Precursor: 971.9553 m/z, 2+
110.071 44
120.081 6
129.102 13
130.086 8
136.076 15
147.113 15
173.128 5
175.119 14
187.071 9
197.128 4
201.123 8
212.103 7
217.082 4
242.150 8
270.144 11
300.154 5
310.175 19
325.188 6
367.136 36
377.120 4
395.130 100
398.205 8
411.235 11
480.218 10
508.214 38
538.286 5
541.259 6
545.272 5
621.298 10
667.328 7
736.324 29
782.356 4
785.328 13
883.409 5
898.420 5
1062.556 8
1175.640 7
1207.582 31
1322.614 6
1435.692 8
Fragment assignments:
b3 395.130
imm. H 110.071
b4 508.214
a3 367.136
y10 1207.582
b6 736.324
y2 310.175
imm. Y 136.076
y1 147.113
y1-H2O 129.102
b5 621.298
a4 480.218
y12 1435.692
y1-NH3 130.086
internal PN 212.103
y5 667.328
y11 1322.614
internal PNLTD 541.259
internal PNL 325.188
y4 538.286
y7 883.409
b3-H2O 377.120
internal TD 217.082
y6 782.356
Hits: {"[Formyl]-NDHILDPNLTDEDIYK": "probable"}
Modified residues: formylation on the N-terminus; Chemical formula: C84H127N21O32; Calculated monoisotopic mass: 1941.8956 Da; Precursor mass error: +0.2 ppm; Explained intensity: 78%; Cleavages seen: 10 of 15; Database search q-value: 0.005; Precursor neutral mass: 1941.896 Da; Stretches of unproven order: N1-H3, P7-L9, D13-I14

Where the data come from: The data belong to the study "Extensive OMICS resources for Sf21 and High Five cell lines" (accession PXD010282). The study covers Spodoptera frugiperda and Trichoplusia ni. Sample conditions: strain: Sf21; material: cells; extract: tryptic peptides, high pH reversed-phase prefractionated; method: MaxQuant Andromeda peak list, HCD FTMS. Enzymatic digestion was performed using trypsin. The software merged each recognised isotope cluster into one peak at charge 1.